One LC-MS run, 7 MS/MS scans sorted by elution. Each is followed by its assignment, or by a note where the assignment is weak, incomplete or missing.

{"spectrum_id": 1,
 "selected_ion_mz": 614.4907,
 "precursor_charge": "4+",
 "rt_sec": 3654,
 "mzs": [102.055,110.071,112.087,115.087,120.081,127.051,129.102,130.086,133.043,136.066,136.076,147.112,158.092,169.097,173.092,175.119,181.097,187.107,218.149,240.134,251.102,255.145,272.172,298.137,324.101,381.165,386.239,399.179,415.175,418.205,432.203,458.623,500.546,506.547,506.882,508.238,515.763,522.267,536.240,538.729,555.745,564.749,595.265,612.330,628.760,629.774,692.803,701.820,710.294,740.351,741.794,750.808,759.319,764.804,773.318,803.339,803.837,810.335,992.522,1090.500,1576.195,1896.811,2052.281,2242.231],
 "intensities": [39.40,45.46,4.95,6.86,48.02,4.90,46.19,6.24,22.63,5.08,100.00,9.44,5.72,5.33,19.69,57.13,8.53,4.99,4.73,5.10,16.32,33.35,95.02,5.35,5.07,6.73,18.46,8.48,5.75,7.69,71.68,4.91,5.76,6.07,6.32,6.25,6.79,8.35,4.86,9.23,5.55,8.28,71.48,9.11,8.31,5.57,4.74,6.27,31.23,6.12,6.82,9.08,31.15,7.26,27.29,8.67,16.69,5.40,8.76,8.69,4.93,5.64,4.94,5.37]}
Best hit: FNHHC(cam)KDHT(ph)VSGDEDYC(cam)PR via the M+1 peak
Conf.: 0.55
Other contenders: FNHHC(cam)KDHTVS(ph)GDEDYC(cam)PR via the M+1 peak 0.45
Peak assignments (first sequence): 102.06 Imm-E | 110.07 Imm-H | 112.09 Imm-R-17 | 120.08 Imm-F | 133.04 Imm-C(cam) | 136.08 Imm-Y | 158.09 y1-17 | 169.10 int VS-18 | 175.12 y1 | 187.11 int VS | 255.15 y2-17 | 272.17 y2 | 298.14 y4(2+) | 324.10 int YC(cam) | 381.17 b3-18 | 399.18 b3 | 415.18 y3-17 | 432.20 y3 | 536.24 b4 | 538.73 b8(2+) | 595.27 y4 | 629.77 b10-98(2+) | 710.29 y5 | 741.79 b12-18(2+) | 759.32 b13-98(2+)

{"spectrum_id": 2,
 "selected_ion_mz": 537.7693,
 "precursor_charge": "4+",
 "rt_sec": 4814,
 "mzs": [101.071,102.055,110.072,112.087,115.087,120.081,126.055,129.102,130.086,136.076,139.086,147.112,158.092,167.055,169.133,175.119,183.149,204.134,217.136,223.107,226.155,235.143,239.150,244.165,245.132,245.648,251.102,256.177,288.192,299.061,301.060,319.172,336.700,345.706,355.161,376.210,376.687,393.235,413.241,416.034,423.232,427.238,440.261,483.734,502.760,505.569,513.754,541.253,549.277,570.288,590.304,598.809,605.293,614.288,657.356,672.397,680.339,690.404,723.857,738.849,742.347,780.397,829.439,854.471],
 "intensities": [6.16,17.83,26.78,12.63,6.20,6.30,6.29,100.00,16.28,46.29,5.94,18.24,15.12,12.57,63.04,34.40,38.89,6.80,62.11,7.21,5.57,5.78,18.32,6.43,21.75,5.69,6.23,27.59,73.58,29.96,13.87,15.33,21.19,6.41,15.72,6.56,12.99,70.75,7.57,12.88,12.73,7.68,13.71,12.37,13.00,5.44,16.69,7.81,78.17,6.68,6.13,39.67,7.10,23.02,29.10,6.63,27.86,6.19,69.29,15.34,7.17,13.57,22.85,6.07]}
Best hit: VRHPLSYVAQRQPS(ph)ESGR via the M+1 peak
Conf.: 0.95
Other contenders: none found
Peak assignments: 101.07 Imm-Q | 102.06 Imm-E | 110.07 Imm-H | 112.09 Imm-R-17 | 120.08 b2-17(2+) | 136.08 Imm-Y | 158.09 y1-17 | 175.12 y1 | 223.11 int SY-28 | 239.15 b2-17 | 245.65 b4(2+) | 251.10 int SY | 256.18 b2 | 319.17 y3 | 336.70 b6-18(2+) | 345.71 b6(2+) | 376.21 b3-17 | 393.24 b3 | 427.24 b7(2+) | 513.75 y9-98(2+) | 549.28 y10-98(2+) | 598.81 y11-98(2+) | 614.29 y6-98 | 672.40 b6-18 | 680.34 y12-98(2+) | 690.40 b6 | 723.86 y13-98(2+) | 742.35 y7-98 | 780.40 y14-98(2+)

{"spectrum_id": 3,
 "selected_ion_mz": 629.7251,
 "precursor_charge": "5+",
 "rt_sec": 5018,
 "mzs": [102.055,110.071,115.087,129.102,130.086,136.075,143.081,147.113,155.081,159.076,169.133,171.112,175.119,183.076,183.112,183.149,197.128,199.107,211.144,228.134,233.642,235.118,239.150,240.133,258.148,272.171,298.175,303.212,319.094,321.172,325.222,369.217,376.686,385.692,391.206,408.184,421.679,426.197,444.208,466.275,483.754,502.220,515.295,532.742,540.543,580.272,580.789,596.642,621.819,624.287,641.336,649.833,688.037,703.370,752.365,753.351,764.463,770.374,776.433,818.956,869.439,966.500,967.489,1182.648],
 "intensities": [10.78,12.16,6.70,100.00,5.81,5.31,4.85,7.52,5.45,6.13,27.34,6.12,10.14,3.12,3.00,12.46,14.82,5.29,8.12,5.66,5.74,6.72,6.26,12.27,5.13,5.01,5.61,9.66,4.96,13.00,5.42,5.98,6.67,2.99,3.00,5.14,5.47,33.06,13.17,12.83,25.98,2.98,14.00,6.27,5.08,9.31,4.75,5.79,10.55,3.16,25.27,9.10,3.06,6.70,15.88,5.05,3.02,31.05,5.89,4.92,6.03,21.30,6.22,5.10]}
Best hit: EAKDPTQKPSPHPVKPLSAAPVEGS(ph)PDRK via the M+1 peak
Conf.: 0.85
Other contenders: none found
Peak assignments: 102.06 a1 | 110.07 Imm-H | 115.09 int AA-28 | 129.10 y1-18 | 130.09 y1-17 | 143.08 int AA | 147.11 y1 | 159.08 int SA | 169.13 int PV-28 | 171.11 int PT-28 | 183.08 b2-18 | 183.15 int PL-28 | 197.13 int PV | 199.11 int PT | 211.14 int PL | 235.12 int PH | 240.13 int AAP | 258.15 y4(2+) | 298.18 int PLS | 303.21 y2 | 321.17 y6-98(2+) | 325.22 int PVK | 376.69 b7-18(2+) | 385.69 b7(2+) | 426.20 b4-18 | 444.21 b4 | 483.75 y9-98(2+) | 515.30 y4 | 532.74 y9(2+) | 624.29 b6-18 | 641.34 y6-98 | 649.83 b12-18(2+) | 703.37 y14-98(2+) | 752.37 y14(2+) | 753.35 b7-17 | 770.37 b7 | 869.44 y8-98 | 966.50 y9-98

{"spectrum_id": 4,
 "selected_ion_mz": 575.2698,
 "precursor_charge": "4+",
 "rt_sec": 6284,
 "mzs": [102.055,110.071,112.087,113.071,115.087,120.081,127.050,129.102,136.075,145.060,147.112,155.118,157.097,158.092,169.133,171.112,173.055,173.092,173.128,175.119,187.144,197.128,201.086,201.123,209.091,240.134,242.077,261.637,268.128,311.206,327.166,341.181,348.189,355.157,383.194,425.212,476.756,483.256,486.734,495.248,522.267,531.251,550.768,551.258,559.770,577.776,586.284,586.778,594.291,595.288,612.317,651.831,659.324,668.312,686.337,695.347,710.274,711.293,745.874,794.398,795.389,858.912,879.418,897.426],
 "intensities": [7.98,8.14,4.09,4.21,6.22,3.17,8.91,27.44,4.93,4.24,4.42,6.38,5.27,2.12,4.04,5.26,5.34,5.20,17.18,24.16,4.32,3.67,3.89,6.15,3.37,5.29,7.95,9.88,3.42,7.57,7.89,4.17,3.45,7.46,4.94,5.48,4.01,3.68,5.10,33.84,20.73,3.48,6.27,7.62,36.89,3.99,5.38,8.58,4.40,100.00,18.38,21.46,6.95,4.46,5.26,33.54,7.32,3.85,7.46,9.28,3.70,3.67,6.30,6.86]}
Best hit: GDS(ph)LKEPTSIAESSRHPSYR via the M+1 peak
Conf.: 0.99
Other contenders: none found
Peak assignments: 102.06 Imm-E | 110.07 Imm-H | 112.09 Imm-R-17 | 136.08 Imm-Y | 145.06 a2 | 158.09 y1-17 | 173.06 b2 | 173.09 int AE-28 | 173.13 int SI-28 | 175.12 y1 | 201.09 int AE | 201.12 int SI | 242.08 b3-98 | 261.64 y4(2+) | 355.16 b4-98 | 425.21 y3 | 483.26 b5-98 | 486.73 y8-17(2+) | 495.25 y8(2+) | 522.27 y4 | 550.77 y9-18(2+) | 551.26 y9-17(2+) | 559.77 y9(2+) | 586.28 y10-18(2+) | 586.78 y10-17(2+) | 595.29 y10(2+) | 651.83 y11(2+) | 659.32 y5 | 686.34 y12-18(2+) | 695.35 y12(2+) | 710.27 b6 | 745.87 y13(2+) | 794.40 y14(2+) | 858.91 y15(2+) | 897.43 b9-98

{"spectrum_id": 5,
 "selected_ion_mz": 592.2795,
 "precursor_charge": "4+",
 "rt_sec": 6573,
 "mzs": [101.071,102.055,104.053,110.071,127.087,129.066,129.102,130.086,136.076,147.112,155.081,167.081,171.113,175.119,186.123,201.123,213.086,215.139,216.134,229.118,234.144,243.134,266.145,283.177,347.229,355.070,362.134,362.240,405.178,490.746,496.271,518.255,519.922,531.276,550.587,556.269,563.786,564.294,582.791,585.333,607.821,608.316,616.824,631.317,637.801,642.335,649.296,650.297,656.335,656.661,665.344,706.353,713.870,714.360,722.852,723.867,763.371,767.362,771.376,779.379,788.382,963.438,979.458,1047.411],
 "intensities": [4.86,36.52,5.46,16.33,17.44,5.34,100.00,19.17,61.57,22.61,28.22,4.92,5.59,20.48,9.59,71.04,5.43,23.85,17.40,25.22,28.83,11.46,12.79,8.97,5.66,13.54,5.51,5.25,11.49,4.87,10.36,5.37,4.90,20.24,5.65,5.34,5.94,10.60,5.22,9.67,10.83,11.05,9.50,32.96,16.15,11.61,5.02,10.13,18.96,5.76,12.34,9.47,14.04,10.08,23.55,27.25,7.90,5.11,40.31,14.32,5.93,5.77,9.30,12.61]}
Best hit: LEGPVS(ph)PDVEPGKEETEESKK via the M+2 peak
Conf.: 0.90
Other contenders: none found
Peak assignments: 102.06 Imm-E | 129.10 y1-18 | 130.09 y1-17 | 147.11 y1 | 215.14 a2 | 243.13 b2 | 362.24 y3 | 582.79 y10(2+) | 631.32 y11(2+) | 979.46 y8

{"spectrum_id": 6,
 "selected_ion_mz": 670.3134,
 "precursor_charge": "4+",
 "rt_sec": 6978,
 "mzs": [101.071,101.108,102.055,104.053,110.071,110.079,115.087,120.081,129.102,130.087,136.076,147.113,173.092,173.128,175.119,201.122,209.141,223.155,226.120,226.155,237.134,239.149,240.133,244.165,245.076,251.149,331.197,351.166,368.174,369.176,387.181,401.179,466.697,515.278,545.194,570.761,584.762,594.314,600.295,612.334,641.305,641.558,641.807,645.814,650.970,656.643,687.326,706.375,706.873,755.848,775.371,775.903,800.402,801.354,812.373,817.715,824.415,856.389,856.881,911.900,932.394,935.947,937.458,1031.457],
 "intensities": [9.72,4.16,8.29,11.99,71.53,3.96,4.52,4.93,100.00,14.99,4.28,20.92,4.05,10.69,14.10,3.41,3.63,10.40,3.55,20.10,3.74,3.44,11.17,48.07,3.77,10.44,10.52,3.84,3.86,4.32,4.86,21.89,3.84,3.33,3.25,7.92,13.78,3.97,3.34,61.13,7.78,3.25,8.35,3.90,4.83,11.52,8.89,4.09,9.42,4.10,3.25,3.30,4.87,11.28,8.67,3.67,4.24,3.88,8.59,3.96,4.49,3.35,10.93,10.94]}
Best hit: KQDEYHMVHLVC(cam)TSRT(ph)PPSSPK via the M+1 peak
Conf.: 0.40
Other contenders: KQDEYHMVHLVC(cam)T(ph)SRTPPSSPK via the M+1 peak 0.40; KQDEYHMVHLVC(cam)TS(ph)RTPPSSPK via the M+1 peak 0.20
Peak assignments (first sequence): 101.07 Imm-Q | 101.11 a1 | 102.06 Imm-E | 104.05 Imm-M | 110.07 Imm-H | 120.08 b2-18(2+) | 129.10 y1-18 | 130.09 y1-17 | 136.08 Imm-Y | 147.11 y1 | 209.14 int VH-28 | 223.16 int HL-28 | 226.16 y2-18 | 237.13 int VH | 239.15 b2-18 | 240.13 b2-17 | 244.17 y2 | 245.08 int DE | 251.15 int HL | 331.20 y3 | 368.17 int HMV | 369.18 int PPSS | 401.18 b6(2+) | 466.70 b7(2+) | 515.28 y5 | 545.19 int DEYH | 584.76 b9(2+) | 600.30 y11-98(2+) | 612.33 y6 | 641.31 b10(2+) | 641.81 b10(2+)+i | 706.38 y13-98(2+) | 706.87 y13-98(2+)+i | 801.35 b6 | 812.37 b13-18(2+) | 932.39 b7 | 1031.46 b8

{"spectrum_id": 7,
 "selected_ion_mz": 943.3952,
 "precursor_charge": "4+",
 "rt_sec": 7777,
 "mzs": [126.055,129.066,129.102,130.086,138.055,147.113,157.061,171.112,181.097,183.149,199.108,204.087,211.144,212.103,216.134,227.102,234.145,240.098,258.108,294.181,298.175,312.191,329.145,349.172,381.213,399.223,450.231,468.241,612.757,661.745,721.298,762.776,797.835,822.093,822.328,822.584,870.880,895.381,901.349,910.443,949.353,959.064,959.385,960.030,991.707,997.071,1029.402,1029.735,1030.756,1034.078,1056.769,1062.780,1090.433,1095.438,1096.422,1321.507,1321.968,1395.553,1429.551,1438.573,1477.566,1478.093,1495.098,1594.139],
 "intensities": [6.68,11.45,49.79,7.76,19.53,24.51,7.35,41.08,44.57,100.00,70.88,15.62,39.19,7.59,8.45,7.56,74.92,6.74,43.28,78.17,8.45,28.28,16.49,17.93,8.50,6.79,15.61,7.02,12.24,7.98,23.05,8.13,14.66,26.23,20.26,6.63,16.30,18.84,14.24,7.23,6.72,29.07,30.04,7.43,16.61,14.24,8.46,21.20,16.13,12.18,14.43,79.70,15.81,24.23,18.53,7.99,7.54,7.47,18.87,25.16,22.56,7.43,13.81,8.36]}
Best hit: SSTPLPTISSSAENTRQN(deam)GSNDSDRY(ph)SDNEEDSK via the M+1 peak
Conf.: 0.70
Other contenders: SSTPLPTISSSAEN(deam)TRQNGSNDSDRY(ph)SDNEEDSK via the M+1 peak 0.10
Peak assignments (first sequence): 129.10 y1-18 | 130.09 y1-17 | 147.11 y1 | 157.06 b2-18 | 216.13 y2-18 | 234.15 y2 | 258.11 b3-18 | 294.18 int TPL-18 | 312.19 int TPL | 349.17 y3 | 399.22 int STPL | 468.24 b5-18 | 661.75 y10(2+) | 721.30 y6 | 762.78 y12(2+) | 991.71 y26(3+) | 1029.40 y27(3+) | 1029.74 y27(3+)+i | 1095.44 y29(3+) | 1594.14 y28(2+)

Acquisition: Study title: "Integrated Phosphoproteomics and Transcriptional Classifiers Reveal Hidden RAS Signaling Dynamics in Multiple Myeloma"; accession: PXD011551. The sample originates from Homo sapiens. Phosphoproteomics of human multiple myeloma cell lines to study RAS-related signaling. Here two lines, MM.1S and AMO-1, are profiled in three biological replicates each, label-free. Sample details: health: multiple myeloma; strain: AMO-1; extract: phosphopeptide enrichment (Fe3+-IMAC). Proteolytic enzyme: trypsin. Acquisition details: instrument Q Exactive Plus, fragmentation HCD.